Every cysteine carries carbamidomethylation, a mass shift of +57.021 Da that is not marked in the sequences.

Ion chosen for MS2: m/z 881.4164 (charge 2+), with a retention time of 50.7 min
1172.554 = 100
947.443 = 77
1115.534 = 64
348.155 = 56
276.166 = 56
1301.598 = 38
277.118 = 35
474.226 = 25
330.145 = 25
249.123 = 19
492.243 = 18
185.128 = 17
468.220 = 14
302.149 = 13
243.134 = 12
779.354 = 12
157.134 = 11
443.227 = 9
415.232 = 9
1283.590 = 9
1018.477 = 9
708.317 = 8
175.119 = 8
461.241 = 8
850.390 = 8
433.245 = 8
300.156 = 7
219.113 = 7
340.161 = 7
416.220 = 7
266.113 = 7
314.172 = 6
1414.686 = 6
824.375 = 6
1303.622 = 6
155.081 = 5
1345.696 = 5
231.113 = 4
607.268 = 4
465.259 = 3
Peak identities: 175.119 = y1; 276.166 = y2; 492.243 = y4; 607.268 = y5; 708.317 = y6; 779.354 = y7; 850.390 = y8; 947.443 = y9; 474.226 = y9²⁺; 1018.477 = y10; 1115.534 = y11; 1172.554 = y12; 1301.598 = y13; 1414.686 = y14; 277.118 = b2; 348.155 = b3; 461.241 = b4; 1283.590 = y13-H2O; 330.145 = b3-H2O; 443.227 = b4-H2O; 249.123 = a2; 433.245 = a4; 155.081 = internal GP; 157.134 = internal AL-CO; 185.128 = internal AL; 219.113 = internal FA; 243.134 = internal LE; 300.156 = internal LEG; 314.172 = internal ALE
Peptide: EFALEGPAPAATDTDTR
Probability: 99%
Also possible: -
Modified residues: none; Explained intensity: 89%; Backbone bonds with an ion: 14 of 16; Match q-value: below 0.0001; Protein's organism: Myxococcus xanthus; Observed mass: 1760.818 Da; Order not fixed by the main ion series: E1-F2, T14-D15

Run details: The origin of the sample is Myxococcus xanthus DK 1622. The sample: strain: DK1622 derivative. Protease for the digest: trypsin. Source instrument: Q Exactive.